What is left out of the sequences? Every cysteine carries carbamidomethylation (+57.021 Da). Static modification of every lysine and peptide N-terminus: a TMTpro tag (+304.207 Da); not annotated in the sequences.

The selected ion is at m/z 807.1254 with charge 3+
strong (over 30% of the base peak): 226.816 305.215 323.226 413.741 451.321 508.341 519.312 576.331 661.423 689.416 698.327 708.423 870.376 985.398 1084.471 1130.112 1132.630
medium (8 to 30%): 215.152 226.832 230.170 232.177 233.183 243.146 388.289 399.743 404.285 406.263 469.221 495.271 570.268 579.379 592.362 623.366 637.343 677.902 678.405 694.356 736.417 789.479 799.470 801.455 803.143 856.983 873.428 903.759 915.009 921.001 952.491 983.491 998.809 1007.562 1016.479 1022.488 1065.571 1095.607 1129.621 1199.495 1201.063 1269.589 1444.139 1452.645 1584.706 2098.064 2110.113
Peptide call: TSVGSWKLEDEAGK
ID confidence: very strong
PTMs: only the fixed ones; Elemental formula: C89[13C]21H178N20[15N]6O33; Monoisotopic mass: 2418.3576 Da; Precursor mass error: -1.3 ppm; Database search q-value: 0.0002; Protein: Putative polyketide cyclase (Bd1923, Q6MLT2); Protein positions: 85-98; Species: Bdellovibrio bacteriovorus; Stretches of unproven order: S2-V3, G4-S5, W6-K7, E9-D10
Assignments: cleaved tag at 305.215, b(1) at 406.263, y(1) at 451.321, y(2) at 508.341, y(3) at 579.379, b(3) at 592.362, b(7)²⁺ at 677.902, b(7)²⁺ 13C at 678.405, y(4) at 708.423, b(5) at 736.417, p-NH3³⁺ at 801.455, b(11)²⁺ at 921.001, y(6) at 952.491, y(13)²⁺ at 1007.562, y(7) at 1065.571

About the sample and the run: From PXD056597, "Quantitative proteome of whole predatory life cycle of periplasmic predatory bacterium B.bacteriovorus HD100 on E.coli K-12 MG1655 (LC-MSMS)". The sample is from Bdellovibrio bacteriovorus HD100. Sample conditions: strain: HD100 and K-12 MG1655; material: cell pellet; genotype: wild type; medium: Ca/HEPES buffer. enzyme=trypsin. Data acquired on Orbitrap Fusion Lumos.